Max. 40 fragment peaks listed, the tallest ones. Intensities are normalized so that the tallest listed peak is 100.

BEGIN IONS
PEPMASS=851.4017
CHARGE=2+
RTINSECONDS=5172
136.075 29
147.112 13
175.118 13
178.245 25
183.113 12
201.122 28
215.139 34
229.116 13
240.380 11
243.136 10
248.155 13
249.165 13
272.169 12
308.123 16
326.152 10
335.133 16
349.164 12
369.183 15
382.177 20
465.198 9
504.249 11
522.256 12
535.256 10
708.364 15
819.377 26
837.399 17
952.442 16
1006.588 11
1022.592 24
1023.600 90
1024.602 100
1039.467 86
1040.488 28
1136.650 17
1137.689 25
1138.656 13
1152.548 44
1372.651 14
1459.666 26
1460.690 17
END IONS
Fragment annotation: y1 +R (175.118); y5 (708.364); y6 +E (837.399); y7 +D (952.442); y8 +S (1039.467); y9 +L (1152.548); y11 +GY (1372.651); y12 +S (1459.666); b2 +EI (243.136); b4-H2O (369.183); a2 (215.139); int. SGY (308.123); imm. Y (136.075)
Peptide call: EISGYLSDEYLQER, confident
PTMs: none
Theoretical neutral mass: 1700.7893 Da
Matched intensity: 36%
Backbone bonds with an ion: 8 of 13
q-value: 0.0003
Residues the ladder does not order: E1-I2, G4-Y5, Y10-E13

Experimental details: Experimental condition: organism: Saccharomyces cerevisiae. The peptides come from proteins digested with trypsin. Fragment ions were generated by HCD.